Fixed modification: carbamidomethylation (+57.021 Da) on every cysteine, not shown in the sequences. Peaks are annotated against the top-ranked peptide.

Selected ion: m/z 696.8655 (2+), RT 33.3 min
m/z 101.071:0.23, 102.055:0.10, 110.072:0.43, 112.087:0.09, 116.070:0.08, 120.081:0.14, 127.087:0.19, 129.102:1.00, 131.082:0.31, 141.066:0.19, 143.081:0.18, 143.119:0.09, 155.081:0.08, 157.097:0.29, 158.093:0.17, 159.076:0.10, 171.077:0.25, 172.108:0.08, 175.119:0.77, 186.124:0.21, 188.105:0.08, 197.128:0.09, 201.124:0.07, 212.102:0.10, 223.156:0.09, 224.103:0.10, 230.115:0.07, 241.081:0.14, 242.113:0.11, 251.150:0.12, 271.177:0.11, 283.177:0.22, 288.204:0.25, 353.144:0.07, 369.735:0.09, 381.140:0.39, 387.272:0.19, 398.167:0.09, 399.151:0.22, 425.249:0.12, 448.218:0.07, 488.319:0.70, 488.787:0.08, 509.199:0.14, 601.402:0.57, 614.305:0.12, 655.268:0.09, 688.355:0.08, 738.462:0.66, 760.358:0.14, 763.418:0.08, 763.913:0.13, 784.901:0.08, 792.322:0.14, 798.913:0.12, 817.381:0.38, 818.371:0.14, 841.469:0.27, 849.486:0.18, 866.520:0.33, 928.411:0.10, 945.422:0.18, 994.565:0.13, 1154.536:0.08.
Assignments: 175.119 y1; 288.204 y2; 387.272 y3; 488.319 y4; 601.402 y5; 738.462 y6; 369.735 y6^2+; 866.520 y7; 241.081 b2; 399.151 b4; 655.268 b6; 792.322 b7; 158.093 y1-NH3; 271.177 y2-NH3; 849.486 y7-NH3; 425.249 y7-NH3^2+; 488.787 y8-H2O^2+; 381.140 b4-H2O; 509.199 b5-H2O; 688.355 prec-NH3^2+; 131.082 int GT-CO; 141.066 int GT-H2O; 159.076 int GT; 201.124 int TV; 212.102 int TQ-H2O; 223.156 int HI-CO; 230.115 int TQ; 251.150 int HI; 101.071 immonium Q; 102.055 immonium E; 110.072 immonium H; 112.087 immonium R-NH3
Peptide call: [Gln->pyro-Glu]-QEGTQQHITVLR
Certainty: very strong
Error: +0.5 ppm
Explained intensity: 58%
Bonds covered: 9 of 11
Observed mass: 1391.716 Da
Stretches of unproven order: Q1-E2, G3-T4

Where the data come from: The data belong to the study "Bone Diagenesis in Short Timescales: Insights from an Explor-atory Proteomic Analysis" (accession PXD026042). The sample material stems from Rattus rattus. Sample conditions: material: limb bone; extract: acid-insoluble guanidine hydrochloride extract. The proteins were cleaved with trypsin. Spectra were acquired on Q Exactive HF.